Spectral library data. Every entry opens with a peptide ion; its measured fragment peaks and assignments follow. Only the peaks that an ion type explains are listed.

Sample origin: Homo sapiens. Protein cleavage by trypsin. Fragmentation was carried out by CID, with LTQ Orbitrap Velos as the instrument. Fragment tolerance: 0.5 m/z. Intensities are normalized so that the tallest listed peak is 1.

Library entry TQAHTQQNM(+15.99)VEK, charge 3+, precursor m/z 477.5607
601.5,1.000 [y(10)^2]
438.1,0.162 [b(4)]
665.5,0.144 [y(11)^2]
455.6,0.108 [b(8)^2]
230.0,0.085 [b(2)]
578.3,0.074 [b(10)^2]
569.5,0.068 [b(10)-H2O^2]
Match confidence: 95%